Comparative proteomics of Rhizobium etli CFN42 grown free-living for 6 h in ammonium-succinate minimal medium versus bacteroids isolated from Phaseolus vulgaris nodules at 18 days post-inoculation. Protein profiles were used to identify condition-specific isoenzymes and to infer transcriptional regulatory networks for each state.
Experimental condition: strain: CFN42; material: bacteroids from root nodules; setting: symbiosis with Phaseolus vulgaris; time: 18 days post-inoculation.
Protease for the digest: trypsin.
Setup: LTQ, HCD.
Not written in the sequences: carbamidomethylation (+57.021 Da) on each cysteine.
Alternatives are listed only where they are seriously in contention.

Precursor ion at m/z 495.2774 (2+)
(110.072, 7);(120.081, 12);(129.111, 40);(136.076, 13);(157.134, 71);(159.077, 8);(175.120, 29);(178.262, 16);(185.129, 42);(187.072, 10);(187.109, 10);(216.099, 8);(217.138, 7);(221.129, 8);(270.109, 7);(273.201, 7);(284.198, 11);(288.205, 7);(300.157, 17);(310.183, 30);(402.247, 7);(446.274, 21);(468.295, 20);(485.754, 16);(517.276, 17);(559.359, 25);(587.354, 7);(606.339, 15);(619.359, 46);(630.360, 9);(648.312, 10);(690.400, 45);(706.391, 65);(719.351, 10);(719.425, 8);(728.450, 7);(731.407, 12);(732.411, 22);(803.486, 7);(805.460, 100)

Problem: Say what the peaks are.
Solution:
175.120,y1
288.205,y2
446.274,y4
559.359,y5
690.400,y6
803.486,y7
402.247,y7^2
187.072,b2
300.157,b3
159.077,a2

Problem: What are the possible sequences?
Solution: DAIMLGTLR
Assignment confidence: high
Probably mixed in: AIVSPFSIR, 2+, precursor 495.29. Ions: b2 185.129, b3 284.198, y5 619.359, y6 706.391, y7 805.460